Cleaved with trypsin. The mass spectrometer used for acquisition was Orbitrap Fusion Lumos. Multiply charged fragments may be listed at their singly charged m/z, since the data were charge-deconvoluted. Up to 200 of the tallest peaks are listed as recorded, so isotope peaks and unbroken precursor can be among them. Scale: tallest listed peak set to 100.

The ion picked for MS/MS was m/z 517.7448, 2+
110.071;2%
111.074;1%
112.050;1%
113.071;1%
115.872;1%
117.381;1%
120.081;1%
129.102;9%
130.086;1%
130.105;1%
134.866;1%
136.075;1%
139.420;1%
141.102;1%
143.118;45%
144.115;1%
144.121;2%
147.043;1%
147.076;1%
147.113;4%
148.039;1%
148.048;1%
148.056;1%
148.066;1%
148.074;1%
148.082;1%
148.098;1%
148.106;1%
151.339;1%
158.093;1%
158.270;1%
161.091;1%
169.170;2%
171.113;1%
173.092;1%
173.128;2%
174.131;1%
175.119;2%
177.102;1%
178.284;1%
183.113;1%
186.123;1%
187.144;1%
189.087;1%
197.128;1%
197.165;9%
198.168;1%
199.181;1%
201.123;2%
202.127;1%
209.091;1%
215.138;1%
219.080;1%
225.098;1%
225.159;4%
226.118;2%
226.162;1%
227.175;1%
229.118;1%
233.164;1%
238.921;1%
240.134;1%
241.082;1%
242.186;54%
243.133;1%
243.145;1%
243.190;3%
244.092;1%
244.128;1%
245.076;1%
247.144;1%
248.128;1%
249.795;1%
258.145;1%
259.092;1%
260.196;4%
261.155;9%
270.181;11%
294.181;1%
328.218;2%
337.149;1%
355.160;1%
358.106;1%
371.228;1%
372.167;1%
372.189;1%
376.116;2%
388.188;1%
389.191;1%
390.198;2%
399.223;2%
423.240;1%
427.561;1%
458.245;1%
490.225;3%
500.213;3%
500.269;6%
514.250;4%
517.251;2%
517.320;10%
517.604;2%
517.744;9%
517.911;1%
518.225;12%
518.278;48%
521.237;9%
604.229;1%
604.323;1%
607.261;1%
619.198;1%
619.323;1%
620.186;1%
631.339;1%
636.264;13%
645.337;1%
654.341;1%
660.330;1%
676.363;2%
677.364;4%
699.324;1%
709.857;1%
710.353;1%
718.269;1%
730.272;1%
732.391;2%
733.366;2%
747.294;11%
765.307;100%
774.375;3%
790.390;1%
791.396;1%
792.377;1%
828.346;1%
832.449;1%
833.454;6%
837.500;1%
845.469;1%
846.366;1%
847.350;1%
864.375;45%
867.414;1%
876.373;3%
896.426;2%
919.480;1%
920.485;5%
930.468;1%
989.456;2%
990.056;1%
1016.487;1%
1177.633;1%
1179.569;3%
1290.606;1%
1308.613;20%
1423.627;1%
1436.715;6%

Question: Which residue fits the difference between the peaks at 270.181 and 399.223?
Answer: Gap: 129.042 | Match: glutamate (E) | Residue mass: 129.043

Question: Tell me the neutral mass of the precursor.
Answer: Result 1033.475 Da; calc: (m/z − 1.00728) × 2.

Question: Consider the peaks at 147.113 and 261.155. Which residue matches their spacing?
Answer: The gap amounts to 114.042; the matching residue is asparagine (N) at residue mass 114.043.

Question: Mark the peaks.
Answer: 147.113 is y1 +K, 261.155 is y2 +N, 390.198 is y3 +E, 521.237 is y4 +M, 636.264 is y5 +D, 765.307 is y6 +E, 864.375 is y7 +V, 171.113 is b1 +[Carbamidomethyl]-L, 270.181 is b2 +V, 399.223 is b3 +E, 514.250 is b4 +D, 129.102 is y1-H2O, 130.086 is y1-NH3, 243.145 is y2-H2O, 244.128 is y2-NH3, 372.189 is y3-H2O, 747.294 is y6-H2O, 846.366 is y7-H2O, 847.350 is y7-NH3, 143.118 is a1, 242.186 is a2, 371.228 is a3, 517.744 is prec++, 201.123 is internal VE-CO, 229.118 is internal VE, 244.092 is internal EN, 245.076 is internal ED, 358.106 is internal EDM-H2O, 376.116 is internal EDM, 130.105 is y1-H2O iso1, 144.121 is a1 iso1, 202.127 is internal VE-CO iso1, 243.190 is a2 iso1

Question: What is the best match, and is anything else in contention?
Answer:
1. [Carbamidomethyl]-LVEDMENK (prob. 85%)